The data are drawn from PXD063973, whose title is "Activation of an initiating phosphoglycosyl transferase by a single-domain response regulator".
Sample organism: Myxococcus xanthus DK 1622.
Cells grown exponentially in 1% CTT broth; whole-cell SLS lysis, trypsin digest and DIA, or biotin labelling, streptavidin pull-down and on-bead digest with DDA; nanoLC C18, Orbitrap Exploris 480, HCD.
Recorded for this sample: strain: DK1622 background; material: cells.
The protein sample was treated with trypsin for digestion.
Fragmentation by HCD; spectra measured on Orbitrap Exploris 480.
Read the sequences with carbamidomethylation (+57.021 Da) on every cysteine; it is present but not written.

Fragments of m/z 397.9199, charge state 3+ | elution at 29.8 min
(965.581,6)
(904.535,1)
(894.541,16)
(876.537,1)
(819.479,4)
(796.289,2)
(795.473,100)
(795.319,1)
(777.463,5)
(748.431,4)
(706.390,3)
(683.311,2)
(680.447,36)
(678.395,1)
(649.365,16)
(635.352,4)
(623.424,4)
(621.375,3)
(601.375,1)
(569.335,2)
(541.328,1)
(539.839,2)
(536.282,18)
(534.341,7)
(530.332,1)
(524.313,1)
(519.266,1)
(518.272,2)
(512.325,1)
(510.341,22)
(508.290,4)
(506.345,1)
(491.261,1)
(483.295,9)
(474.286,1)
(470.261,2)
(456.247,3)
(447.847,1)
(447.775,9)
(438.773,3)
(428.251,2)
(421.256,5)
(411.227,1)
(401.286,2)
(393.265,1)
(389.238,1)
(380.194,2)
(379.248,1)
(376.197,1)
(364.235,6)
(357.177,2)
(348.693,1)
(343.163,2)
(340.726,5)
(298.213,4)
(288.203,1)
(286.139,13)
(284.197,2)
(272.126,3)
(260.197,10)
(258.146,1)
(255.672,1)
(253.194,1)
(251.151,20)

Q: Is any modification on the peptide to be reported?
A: None.

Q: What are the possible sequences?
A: LLAVDGLIHIK (0.99)

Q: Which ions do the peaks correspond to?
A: 251.151: int IH; 255.672: y4^2; 260.197: y2; 272.126: int VDG; 284.197: int LAV; 286.139: int AVD; 298.213: b3; 340.726: y6^2; 343.163: int AVDG; 364.235: int LIH; 379.248: y3-H2O; 389.238: y7-H2O^2; 421.256: int GLIH; 438.773: y8-H2O^2; 447.775: y8^2; 474.286: y9-H2O^2; 483.295: y9^2; 510.341: y4; 539.839: y10^2; 569.335: b6; 623.424: y5; 680.447: y6; 777.463: y7-H2O; 795.473: y7; 876.537: y8-H2O; 894.541: y8; 965.581: y9

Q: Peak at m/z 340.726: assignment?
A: The ion y6^2 gives the peak at m/z 340.726; it corresponds to the last 6 residues (GLIHIK), charge 2+.

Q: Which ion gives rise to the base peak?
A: m/z 795.473 is identified as y7, representing the last 7 residues (DGLIHIK), charge 1+.

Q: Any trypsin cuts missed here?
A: Missed cleavages: none.

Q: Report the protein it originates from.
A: Uncharacterized protein (MXAN_1453, Q1DCB3), residues 236 to 246.